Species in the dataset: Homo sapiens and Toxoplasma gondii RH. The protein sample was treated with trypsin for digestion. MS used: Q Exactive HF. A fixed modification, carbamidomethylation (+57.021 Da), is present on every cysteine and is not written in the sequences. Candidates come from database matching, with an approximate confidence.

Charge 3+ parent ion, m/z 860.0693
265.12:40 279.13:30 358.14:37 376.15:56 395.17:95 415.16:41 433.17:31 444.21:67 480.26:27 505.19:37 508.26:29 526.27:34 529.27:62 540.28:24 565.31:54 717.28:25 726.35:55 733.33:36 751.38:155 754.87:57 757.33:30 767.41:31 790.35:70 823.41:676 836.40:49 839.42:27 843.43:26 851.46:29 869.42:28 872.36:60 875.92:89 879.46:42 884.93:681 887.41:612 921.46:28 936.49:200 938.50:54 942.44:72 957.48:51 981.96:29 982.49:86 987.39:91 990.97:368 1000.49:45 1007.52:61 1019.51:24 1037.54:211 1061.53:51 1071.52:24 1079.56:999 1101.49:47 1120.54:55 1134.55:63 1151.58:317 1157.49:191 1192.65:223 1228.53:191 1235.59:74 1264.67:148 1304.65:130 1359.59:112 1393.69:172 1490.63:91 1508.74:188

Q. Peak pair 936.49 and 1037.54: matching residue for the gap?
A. The spacing of 101.05 matches threonine (T), whose residue mass is 101.05.

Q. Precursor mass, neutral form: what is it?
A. Using (m/z − 1.00728) × 3, the mass is 2577.186 Da.

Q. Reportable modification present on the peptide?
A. The answer is no.

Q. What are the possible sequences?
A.
#1 EYTGFPDPYDELNTGKGEGVAYR - 99%

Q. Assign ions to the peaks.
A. {"265.12": "a2", "376.15": "b3-18", "433.17": "b4-18", "505.19": "internal PYDE", "565.31": "y5", "717.28": "internal PDPYDE", "751.38": "y7", "754.87": "y14^2", "836.40": "y15^2", "875.92": "y16-18^2", "879.46": "y8", "884.93": "y16^2", "936.49": "y9", "942.44": "y17^2", "981.96": "y18-18^2", "990.97": "y18^2", "1019.51": "y10-18", "1037.54": "y10", "1134.55": "y11-17", "1151.58": "y11", "1264.67": "y12", "1393.69": "y13", "1508.74": "y14"}
Likely co-fragmented peptide: LISAVENETYDCIAIPGGM[+15.9949]PGAER (3+), giving y5 529.27, y7 733.33, y8 790.35, y9 887.41, b9 957.48, y10 1000.49, y11 1071.52